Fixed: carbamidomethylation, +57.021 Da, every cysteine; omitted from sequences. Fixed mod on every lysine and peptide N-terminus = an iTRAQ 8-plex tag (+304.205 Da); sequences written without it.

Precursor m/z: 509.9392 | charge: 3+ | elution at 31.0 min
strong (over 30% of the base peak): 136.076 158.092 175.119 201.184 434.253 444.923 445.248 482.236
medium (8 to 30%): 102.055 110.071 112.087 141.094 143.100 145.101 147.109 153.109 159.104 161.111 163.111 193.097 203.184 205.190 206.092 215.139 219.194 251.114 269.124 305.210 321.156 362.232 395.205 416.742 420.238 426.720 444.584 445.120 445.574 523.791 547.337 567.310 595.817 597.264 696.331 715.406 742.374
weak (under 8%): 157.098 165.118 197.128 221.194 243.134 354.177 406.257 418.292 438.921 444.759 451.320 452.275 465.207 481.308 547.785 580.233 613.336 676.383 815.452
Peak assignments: 175.119: y1; 395.205: y3; 482.236: y4; 597.264: y5; 696.331: y6; 426.720: y7(2+); 547.785: y9(2+); 434.253: b1; 547.337: b2; 676.383: b3; 416.742: b4(2+); 523.791: b6(2+); 567.310: b7(2+); 595.817: b8(2+); 158.092: y1-17; 321.156: y2-17; 465.207: y4-17; 580.233: y5-17; 815.452: b4-17; 406.257: a1; 215.139: int(LE-28); 243.134: int(LE); 102.055: Imm-E; 112.087: Imm-R-17; 136.076: Imm-Y; 305.210: tag ion
Possible identities: {"ELERVDSGYR": "99%"}
Monoisotopic mass: 1526.7996 Da; Share of listed intensity explained: 55%; Bond coverage: 9 of 9; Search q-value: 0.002; Protein match: Glutaryl-CoA dehydrogenase, mitochondrial (Gcdh, A6IY64); Protein positions: 138-147; Precursor neutral mass: 1526.796 Da

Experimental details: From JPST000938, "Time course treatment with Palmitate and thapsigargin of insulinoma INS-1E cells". The sample was taken from Rattus rattus. Experimental condition: material: INS-1E insulinoma cells; strain: INS-1E. Protease for the digest: trypsin. Mass spectrometer LTQ Orbitrap Velos, fragmentation HCD.